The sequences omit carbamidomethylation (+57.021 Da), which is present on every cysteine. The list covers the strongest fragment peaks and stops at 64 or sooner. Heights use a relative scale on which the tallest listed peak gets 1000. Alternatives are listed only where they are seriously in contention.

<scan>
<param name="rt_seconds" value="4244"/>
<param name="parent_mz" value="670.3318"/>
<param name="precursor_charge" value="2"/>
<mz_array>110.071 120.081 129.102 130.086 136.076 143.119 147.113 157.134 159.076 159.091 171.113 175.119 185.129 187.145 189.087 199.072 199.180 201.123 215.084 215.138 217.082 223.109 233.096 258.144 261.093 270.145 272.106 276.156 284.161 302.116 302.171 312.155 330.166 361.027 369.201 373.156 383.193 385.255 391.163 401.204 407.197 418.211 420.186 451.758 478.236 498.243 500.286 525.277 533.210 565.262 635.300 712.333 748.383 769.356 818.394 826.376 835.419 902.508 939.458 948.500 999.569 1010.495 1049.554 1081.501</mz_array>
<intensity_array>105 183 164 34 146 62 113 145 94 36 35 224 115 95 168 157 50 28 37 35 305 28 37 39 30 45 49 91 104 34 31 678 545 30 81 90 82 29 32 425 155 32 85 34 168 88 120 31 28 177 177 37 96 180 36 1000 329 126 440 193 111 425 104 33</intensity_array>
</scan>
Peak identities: 826.38 y8, 312.16 b3-H2O, 330.17 b3, 939.46 y9, 1010.50 y10, 401.20 b4, 217.08 b2, 120.08 F immonium, 769.36 y7, 565.26 y5, 478.24 y4, 189.09 a2, 129.10 y1-H2O, 199.07 b2-H2O, 407.20 y3, 157.13 IA-CO internal, 185.13 IA internal, 147.11 y1, 187.15 TI-CO internal, 159.08 SA internal, 276.16 y2, 383.19 b4-H2O, 143.12 IG-CO internal, 258.14 y2-H2O, 712.33 y6, 215.14 TI internal, 171.11 IG internal, 130.09 y1-NH3, 302.17 a3
Peptide call: DTIAIGGFSAMEK
Certainty: high, 99%
Modified residues: none
Molecular formula: C58H94N14O20S
Theoretical neutral mass: 1338.6490 Da
Precursor mass error: +0.1 ppm
Matched intensity: 69%
Bonds covered: 11 of 12
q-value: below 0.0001
Protein: Subtilisin-like protease (LOC101251304, A0A3Q7H8H1)
Position in protein: 316-328
Species: Solanum lycopersicum
Residues the ladder does not order: D1-T2

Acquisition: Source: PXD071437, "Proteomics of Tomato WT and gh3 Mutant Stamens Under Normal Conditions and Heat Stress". The sample is from Solanum lycopersicum. Experimental condition: strain: Micro-Tom; material: stamens from 10 mm floral buds. Peptides were produced with trypsin as the protease. Spectra were acquired on Q Exactive.